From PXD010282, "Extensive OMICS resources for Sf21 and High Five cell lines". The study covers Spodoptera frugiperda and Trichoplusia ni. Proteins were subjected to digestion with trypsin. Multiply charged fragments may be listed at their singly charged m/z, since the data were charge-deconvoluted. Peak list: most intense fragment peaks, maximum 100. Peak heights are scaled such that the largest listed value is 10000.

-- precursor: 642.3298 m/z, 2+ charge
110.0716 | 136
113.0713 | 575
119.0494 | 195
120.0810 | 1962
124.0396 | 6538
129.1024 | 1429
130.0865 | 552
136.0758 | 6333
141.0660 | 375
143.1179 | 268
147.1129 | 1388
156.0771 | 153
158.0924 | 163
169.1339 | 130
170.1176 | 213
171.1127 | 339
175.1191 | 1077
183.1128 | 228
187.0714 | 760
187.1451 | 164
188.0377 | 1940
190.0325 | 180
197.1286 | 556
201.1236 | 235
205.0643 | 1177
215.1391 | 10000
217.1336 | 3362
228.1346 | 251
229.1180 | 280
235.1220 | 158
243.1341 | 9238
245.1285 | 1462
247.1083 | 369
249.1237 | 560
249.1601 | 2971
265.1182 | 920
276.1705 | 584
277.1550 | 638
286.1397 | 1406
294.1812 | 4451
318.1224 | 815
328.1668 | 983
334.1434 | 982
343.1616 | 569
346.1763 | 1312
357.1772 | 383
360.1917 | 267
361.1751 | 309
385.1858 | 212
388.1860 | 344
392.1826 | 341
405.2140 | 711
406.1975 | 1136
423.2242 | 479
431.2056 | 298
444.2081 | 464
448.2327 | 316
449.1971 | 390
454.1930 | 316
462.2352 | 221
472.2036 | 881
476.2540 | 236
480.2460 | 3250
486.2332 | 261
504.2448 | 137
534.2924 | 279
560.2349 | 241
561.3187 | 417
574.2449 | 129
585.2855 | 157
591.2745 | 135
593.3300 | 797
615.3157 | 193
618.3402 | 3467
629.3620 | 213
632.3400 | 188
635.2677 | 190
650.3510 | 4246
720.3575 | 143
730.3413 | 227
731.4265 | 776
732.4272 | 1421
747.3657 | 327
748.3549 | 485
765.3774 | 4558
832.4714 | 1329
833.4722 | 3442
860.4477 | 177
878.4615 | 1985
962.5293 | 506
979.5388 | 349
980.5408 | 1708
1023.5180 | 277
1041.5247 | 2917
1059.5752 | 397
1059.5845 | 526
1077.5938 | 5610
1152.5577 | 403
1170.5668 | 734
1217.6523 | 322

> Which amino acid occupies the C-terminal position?
Lysine (K)

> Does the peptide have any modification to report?
Yes. On the peptide: deamidation on N5.

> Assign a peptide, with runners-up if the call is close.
{"IEYIN(+0.98)GLGEFK": "firm"}

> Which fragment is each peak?
147.11 y1 +K, 294.18 y2 +F, 423.22 y3 +E, 480.25 y4 +G, 593.33 y5 +L, 650.35 y6 +G, 765.38 y7 +N(+0.98), 878.46 y8 +I, 1041.52 y9 +Y, 1170.57 y10 +E, 243.13 b2 +IE, 406.20 b3 +Y, 129.10 y1-H2O, 130.09 y1-NH3, 276.17 y2-H2O, 277.16 y2-NH3, 405.21 y3-H2O, 462.24 y4-H2O, 632.34 y6-H2O, 747.37 y7-H2O, 748.35 y7-NH3, 860.45 y8-H2O, 1023.52 y9-H2O, 1152.56 y10-H2O, 388.19 b3-H2O, 215.14 a2, 143.12 int GL-CO, 171.11 int GL, 187.07 int GE, 201.12 int IN(+0.98)-CO, 228.13 int GLG, 229.12 int IN(+0.98), 286.14 int IN(+0.98)G, 343.16 int N(+0.98)GLG, 357.18 int GLGE, 392.18 int YIN(+0.98), 120.08 imm F, 136.08 imm Y

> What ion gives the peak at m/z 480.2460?
The annotation at m/z 480.2460 is y4, which stands for the last 4 residues (GEFK), charge 1+.